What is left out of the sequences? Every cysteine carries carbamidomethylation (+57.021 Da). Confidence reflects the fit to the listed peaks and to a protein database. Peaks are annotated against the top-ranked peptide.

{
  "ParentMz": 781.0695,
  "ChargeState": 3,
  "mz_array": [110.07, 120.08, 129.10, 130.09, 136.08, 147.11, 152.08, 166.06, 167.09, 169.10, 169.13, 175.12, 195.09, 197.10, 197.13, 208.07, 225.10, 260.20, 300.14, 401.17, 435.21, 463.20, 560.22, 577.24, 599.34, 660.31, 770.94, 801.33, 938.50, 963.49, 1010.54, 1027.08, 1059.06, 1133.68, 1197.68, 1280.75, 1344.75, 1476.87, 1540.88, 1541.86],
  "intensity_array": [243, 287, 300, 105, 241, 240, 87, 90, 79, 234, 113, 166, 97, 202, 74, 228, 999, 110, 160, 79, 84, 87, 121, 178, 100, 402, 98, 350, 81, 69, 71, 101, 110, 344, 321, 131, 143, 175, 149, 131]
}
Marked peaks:
110.07,imm. H
120.08,imm. F
129.10,y1-H2O
130.09,y1-NH3
136.08,imm. Y
147.11,y1
169.10,internal PA
169.13,internal PV-CO
197.10,a2
197.13,internal PV
225.10,b2
260.20,y2
300.14,internal PAM
401.17,b7(2+)
463.20,internal PAMY
577.24,internal PAMYN
599.34,y10(2+)
770.94,y13(2+)
801.33,b7
1010.54,y17(2+)
1059.06,y18(2+)
1133.68,y10-CH4SO
1197.68,y10
1280.75,y11-CH4SO
1344.75,y11
1476.87,y13-CH4SO
1540.88,y13
Candidate: SHPAMYNPVFPM(ox)NNRPIVIK
Confidence in the match: 90%
Mods: oxidation on M12
Theoretical neutral mass: 2340.1871 Da
Precursor error: -0.2 ppm
Organism: Homo sapiens
Neutral mass: 2340.187 Da
Residues the ladder does not order: S1-H2, A4-N7, P8-V9, P11-V18

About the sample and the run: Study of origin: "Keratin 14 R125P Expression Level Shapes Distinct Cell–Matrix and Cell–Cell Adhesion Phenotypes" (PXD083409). This sample is of Homo sapiens origin. The sample: material: integrin adhesion complexes from keratinocytes; time: 72 h culture; extract: DTBP-crosslinked integrin adhesion complex isolation, in-gel trypsin digestion. The digesting enzyme was trypsin. Which instrument? Q Exactive HF.